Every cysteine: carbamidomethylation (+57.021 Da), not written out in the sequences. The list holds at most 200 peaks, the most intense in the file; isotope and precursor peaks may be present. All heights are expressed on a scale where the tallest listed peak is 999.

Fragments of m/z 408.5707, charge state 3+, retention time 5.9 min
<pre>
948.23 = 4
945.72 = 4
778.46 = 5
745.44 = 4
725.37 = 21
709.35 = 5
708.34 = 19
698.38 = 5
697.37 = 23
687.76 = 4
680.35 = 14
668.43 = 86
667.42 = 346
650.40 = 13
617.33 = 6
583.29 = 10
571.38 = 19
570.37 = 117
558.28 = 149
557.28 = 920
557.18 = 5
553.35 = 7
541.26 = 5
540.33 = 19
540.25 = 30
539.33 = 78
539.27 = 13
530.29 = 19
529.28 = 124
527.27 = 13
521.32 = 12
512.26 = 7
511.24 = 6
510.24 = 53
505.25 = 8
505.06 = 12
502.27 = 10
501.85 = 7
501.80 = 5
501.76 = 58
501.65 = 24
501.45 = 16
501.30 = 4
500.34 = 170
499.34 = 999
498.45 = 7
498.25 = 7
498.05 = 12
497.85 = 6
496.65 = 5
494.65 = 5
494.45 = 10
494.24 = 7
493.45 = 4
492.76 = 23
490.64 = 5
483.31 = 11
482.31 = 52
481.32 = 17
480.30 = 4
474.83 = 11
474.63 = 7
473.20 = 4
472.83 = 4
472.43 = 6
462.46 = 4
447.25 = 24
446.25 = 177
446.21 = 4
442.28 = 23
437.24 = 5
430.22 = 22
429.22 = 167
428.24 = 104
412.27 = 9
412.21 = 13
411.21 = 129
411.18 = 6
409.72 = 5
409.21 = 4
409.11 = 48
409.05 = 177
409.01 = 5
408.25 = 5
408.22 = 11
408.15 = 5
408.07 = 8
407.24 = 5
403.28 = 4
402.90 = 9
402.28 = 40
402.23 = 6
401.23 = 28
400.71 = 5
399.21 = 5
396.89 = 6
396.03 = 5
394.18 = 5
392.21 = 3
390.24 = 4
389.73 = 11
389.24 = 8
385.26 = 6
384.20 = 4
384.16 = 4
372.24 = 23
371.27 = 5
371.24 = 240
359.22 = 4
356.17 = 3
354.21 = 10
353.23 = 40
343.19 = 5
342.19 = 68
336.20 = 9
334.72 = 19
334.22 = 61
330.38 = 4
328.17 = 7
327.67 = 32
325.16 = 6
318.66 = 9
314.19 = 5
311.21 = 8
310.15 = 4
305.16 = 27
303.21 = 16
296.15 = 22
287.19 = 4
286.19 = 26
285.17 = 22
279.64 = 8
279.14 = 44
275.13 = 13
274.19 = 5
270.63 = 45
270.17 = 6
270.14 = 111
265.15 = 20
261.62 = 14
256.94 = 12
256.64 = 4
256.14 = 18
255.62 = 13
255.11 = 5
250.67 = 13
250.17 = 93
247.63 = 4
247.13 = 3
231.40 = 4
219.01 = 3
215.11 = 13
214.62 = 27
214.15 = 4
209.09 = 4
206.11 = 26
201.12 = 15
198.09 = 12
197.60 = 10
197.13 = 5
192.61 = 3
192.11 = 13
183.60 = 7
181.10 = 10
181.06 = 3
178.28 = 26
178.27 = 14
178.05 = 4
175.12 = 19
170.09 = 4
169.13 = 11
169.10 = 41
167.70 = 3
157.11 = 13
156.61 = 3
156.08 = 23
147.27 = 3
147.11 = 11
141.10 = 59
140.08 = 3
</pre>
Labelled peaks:
147.11: y1 +K
303.21: y2 +R
402.28: y3 +V
499.34: y4 +P
250.17: y4(2+)
570.37: y5 +A
667.42: y6 +P
334.22: y6(2+)
285.17: b2 +RQ
342.19: b3 +G
429.22: b4 +S
215.11: b4(2+)
557.28: b5 +Q
279.14: b5(2+)
327.67: b6(2+) +P
725.37: b7 +A
286.19: y2-NH3
385.26: y3-NH3
481.32: y4-H2O
482.31: y4-NH3
553.35: y5-NH3
650.40: y6-NH3
778.46: y7-NH3
389.73: y7-NH3(2+)
325.16: b3-NH3
411.21: b4-H2O
206.11: b4-H2O(2+)
539.27: b5-H2O
540.25: b5-NH3
270.14: b5-H2O(2+)
270.63: b5-NH3(2+)
318.66: b6-H2O(2+)
708.34: b7-NH3
314.19: a3
401.23: a4
529.28: a5
697.37: a7
402.90: precursor-NH3(3+)
141.10: PA-CO internal
169.10: PA internal
169.13: PV-CO internal
197.13: PV internal
353.23: PVR internal
521.32: PAPVR internal
250.67: y4(2+) 13C
279.64: b5(2+) 13C
287.19: y2-NH3 13C
328.17: b6(2+) 13C
334.72: y6(2+) 13C
343.19: b3 13C
402.23: a4 13C
403.28: y3 13C
412.21: b4-H2O 13C
430.22: b4 13C
483.31: y4-NH3 13C
500.34: y4 13C
530.29: a5 13C
541.26: b5-NH3 13C
558.28: b5 13C
571.38: y5 13C
668.43: y6 13C
698.38: a7 13C
709.35: b7-NH3 13C
Top candidate: RQGSQPAPVRK (0.99)
Chemical formula: C51H90N20O15
Calculated mass: 1222.6895 Da
Precursor mass error: +0.7 ppm
Matched intensity: 70%
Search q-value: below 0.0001
Organism: Homo sapiens
Precursor neutral mass: 1222.690 Da
Residues whose order the peaks leave open: R1-Q2

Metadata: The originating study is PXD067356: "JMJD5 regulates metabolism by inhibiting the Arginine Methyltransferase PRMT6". Species in the dataset: Homo sapiens and Mus musculus. Enzyme used for proteolysis: trypsin. Instrument: Orbitrap Fusion Lumos, HCD.